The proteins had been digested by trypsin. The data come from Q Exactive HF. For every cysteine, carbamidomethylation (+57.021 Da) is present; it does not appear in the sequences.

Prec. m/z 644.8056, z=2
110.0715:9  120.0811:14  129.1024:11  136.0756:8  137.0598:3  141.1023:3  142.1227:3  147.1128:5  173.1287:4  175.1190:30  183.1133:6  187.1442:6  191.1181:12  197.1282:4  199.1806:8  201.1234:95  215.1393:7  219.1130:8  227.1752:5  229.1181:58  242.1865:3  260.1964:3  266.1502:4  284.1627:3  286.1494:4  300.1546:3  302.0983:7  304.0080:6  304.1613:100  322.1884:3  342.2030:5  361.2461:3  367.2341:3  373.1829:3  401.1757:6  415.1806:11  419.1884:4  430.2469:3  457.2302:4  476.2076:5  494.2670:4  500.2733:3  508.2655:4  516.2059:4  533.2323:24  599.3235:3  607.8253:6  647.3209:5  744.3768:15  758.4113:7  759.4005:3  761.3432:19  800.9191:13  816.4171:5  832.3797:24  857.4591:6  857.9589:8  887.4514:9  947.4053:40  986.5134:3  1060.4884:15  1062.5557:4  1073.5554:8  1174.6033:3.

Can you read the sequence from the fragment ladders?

For precursor m/z 644.8056 and charge 2+: neutral mass 1287.597 Da.

y series | from C-terminus | start H2O + H+ (19.018):
y1 175.1190: +156.1012 = R
y2 304.1613: +129.0423 = E
y3 419.1884: +115.0271 = possibly D
y4 476.2076: +57.0192 = G
y5 533.2323: +57.0247 = G
y7 761.3432: +228.1109 = a gap, perhaps D + L/I, or E + V, or M + P
y8 832.3797: +71.0365 = A
y9 947.4053: +115.0256 = D
y10 1060.4884: +113.0831 = L/I
From the final y ion to the whole peptide (MH+): 228.12 = a gap, perhaps D + L/I, or E + V

b ions: N-terminus first, starting mass one proton (1.007):
b2 229.1181: +228.1108 = a gap, perhaps D + L/I, or E + V, or M + P
b3 342.2030: +113.0849 = L/I
b4 457.2302: +115.0272 = D

From these steps alone: (228.1108 Da)LDA(228.1109 Da)GG(115.0271 Da)ER. Read L as L or I.

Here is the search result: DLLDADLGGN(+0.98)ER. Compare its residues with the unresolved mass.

DL accounts for the 228.1108 gap (calc. 228.111).
DL accounts for the 228.1109 gap (calc. 228.111).
N(+0.98) accounts for the 115.0271 gap (calc. 115.027).
Calculated mass 1287.594 Da; observed 1287.597 Da.

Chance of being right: 99%
Peak identities: y1 (175.1190), internal LL-CO (199.1806), a2 (201.1234), internal LL (227.1752), b2 (229.1181), y2-H2O (286.1494), internal LDA (300.1546), internal DAD (302.0983), y2 (304.1613), b3 (342.2030), y3-H2O (401.1757), internal LDAD (415.1806), y3 (419.1884), b4 (457.2302), y4 (476.2076), y5-NH3 (516.2059), y5 (533.2323), y7 (761.3432), y8 (832.3797), y9 (947.4053), y10 (1060.4884)